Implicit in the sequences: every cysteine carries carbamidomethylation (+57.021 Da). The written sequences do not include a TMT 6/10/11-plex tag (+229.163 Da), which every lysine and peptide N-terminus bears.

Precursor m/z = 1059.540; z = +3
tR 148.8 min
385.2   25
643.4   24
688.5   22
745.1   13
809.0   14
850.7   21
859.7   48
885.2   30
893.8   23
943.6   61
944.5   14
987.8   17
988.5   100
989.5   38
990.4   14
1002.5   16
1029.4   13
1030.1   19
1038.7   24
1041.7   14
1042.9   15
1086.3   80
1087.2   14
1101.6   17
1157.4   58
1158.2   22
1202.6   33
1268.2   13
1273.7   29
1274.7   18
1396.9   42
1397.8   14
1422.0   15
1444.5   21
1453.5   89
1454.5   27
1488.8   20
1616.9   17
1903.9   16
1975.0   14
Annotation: y8 (988.5); b24(2+) (1453.5); b18-H2O(2+) (1086.3); b15-H2O(2+) (943.6); b13(2+) (859.7); b23(2+) (1396.9); y10 (1202.6); y11 (1273.7); y3 (385.2); y5 (643.4); b17(2+) (1038.7); b10(2+) (688.5); b13-H2O(2+) (850.7); b24-H2O(2+) (1444.5); b11 (1488.8); y18(2+) (1030.1); y11+i (1274.7); y9 (1101.6); b12 (1616.9); b15 (1903.9); b12(2+) (809.0); b16 (1975.0); b11(2+) (745.1)
Sequence: VM[Oxidation]VDSLVEQEIQTSVATLDETEELPR, probability 0.90
Modified residues: oxidation on M2
Theoretical neutral mass: 3175.6009 Da
Protein match: Nuclear pore complex protein Nup107 (NUP107, P57740)
Taxon: Homo sapiens

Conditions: The biological source of the sample is Homo sapiens. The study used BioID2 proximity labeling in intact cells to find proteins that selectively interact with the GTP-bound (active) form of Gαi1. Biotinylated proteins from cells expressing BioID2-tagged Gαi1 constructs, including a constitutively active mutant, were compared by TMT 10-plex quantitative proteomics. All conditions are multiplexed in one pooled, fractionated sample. Proteins were subjected to digestion with trypsin. Which instrument and fragmentation? Orbitrap Fusion and CID. MS2 resolution: low (0.5 m/z tolerance).